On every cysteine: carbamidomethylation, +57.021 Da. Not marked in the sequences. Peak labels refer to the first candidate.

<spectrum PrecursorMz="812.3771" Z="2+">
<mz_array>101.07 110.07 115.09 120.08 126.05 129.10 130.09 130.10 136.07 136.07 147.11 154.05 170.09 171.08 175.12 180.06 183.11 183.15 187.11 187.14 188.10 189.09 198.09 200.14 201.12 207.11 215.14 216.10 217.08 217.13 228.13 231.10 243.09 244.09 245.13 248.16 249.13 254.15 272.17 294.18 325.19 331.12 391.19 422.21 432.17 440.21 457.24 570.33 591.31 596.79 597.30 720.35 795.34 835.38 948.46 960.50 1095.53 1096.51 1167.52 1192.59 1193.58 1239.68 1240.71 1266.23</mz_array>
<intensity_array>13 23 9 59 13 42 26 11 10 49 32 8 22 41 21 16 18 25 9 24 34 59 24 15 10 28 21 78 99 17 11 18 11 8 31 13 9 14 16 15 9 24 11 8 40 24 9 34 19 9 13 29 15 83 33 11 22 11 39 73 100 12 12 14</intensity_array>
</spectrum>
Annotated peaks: 391.19 y3 +RTD | 591.31 y5 +SL | 720.35 y6 +E | 835.38 y7 +D | 948.46 y8 +I | 1095.53 y9 +F | 1192.59 y10 +P | 596.79 y10^2 | 217.08 b2 +SE | 331.12 b3 +N | 432.17 b4 +T | 189.09 a2 | 120.08 immonium F
Candidates, best first:
  SENTPFIDESLRTD (prob. 99%)
Theoretical neutral mass: 1622.7424 Da; Precursor mass error: -1.7 ppm; Share of listed intensity explained: 34%; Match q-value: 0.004; Precursor neutral mass: 1622.740 Da; Residues the ladder does not order: S1-E2, S10-L11, R12-D14

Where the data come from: Peptides were generated by digestion with trypsin. What were the spectra measured on? Q Exactive. Where isotope peaks gave a fragment's charge, it was converted to its singly charged m/z.